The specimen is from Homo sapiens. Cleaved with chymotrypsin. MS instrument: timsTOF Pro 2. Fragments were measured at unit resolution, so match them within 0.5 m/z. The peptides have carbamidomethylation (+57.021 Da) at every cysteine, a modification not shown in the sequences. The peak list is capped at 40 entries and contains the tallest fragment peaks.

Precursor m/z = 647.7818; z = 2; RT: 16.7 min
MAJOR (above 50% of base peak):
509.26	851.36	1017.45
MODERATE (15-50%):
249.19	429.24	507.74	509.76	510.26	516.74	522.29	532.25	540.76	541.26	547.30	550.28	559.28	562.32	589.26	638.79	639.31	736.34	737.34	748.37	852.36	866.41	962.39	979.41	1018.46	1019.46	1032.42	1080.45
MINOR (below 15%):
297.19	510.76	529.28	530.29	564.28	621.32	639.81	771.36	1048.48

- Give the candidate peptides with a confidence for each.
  {"VDTQDDDRSIM": "99%"}

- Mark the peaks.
  621.32 [y_5]; 736.34 [y_6]; 851.36 [y_7]; 979.41 [y_8]; 1080.45 [y_9]; 540.76 [y_9 2+]; 559.28 [b_5]; 1032.42 [b_9]; 516.74 [b_9 2+]; 962.39 [y_8-NH3]; 541.26 [b_5-H2O]; 771.36 [b_7-H2O]; 638.79 [precursor-H2O 2+]; 737.34 [y_6 13C]; 852.36 [y_7 13C]

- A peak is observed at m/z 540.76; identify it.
  The m/z 540.76 peak is y_9 2+, meaning the last 9 residues (TQDDDRSIM), charge 2+.

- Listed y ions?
  y5, y6, y7, y8 and y9.

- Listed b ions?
  b5 and b9.